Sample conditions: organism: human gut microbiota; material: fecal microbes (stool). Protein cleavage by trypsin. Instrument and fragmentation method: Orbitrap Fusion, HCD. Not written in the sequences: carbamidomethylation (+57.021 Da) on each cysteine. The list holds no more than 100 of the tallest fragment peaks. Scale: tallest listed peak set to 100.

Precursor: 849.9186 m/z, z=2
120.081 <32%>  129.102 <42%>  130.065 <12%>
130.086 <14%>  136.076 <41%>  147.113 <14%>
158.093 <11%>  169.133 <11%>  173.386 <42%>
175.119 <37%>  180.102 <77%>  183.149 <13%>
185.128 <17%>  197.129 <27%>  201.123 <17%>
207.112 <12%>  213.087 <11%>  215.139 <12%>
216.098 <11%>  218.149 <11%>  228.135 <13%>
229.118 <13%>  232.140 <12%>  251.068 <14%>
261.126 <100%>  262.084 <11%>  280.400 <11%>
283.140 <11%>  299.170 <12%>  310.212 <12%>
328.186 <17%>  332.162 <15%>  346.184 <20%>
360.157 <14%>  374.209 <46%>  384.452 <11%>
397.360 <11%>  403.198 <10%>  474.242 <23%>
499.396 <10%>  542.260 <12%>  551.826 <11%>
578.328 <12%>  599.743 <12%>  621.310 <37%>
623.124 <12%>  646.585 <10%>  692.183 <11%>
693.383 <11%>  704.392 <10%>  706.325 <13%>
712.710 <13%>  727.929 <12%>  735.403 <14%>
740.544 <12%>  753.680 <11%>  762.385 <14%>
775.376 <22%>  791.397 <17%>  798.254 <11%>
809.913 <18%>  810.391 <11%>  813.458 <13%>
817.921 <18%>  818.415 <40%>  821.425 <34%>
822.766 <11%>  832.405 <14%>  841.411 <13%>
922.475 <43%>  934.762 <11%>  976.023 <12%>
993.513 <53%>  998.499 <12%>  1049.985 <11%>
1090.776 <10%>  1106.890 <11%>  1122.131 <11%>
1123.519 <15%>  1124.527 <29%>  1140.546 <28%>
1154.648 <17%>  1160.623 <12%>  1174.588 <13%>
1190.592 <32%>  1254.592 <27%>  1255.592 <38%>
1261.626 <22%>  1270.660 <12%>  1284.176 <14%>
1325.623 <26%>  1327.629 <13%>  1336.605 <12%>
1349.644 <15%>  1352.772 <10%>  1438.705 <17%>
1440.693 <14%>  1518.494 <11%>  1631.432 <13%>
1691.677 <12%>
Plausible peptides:
* LM[Oxidation]LANM[Oxidation]ATSLFQNGR (prob. 0.99)
Monoisotopic mass: 1697.8229 Da; Precursor mass error: -0.2 ppm; Share of listed intensity explained: 41%; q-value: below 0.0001; Neutral mass: 1697.823 Da; Order not fixed by the main ion series: L1-M2, S9-L10
What each peak is: 175.119 y1 +R | 232.140 y2 +G | 346.184 y3 +N | 474.242 y4 +Q | 621.310 y5 +F | 821.425 y7 +SL | 922.475 y8 +T | 993.513 y9 +A | 1140.546 y10 +M[Oxidation] | 1254.592 y11 +N | 1325.623 y12 +A | 1438.705 y13 +L | 261.126 b2 +LM[Oxidation] | 374.209 b3 +L | 706.325 b6 +ANM[Oxidation] | 158.093 y1-17 | 1123.519 y10-17 | 1190.592 y11-64 | 1261.626 y12-64 | 197.129 b2-64 | 310.212 b3-64 | 542.260 b5-17 | 817.921 parent-64(2+) | 841.411 parent-17(2+) | 299.170 internal-LAN | 332.162 internal-M[Oxidation]LA | 120.081 imm. F | 1255.592 y11 iso1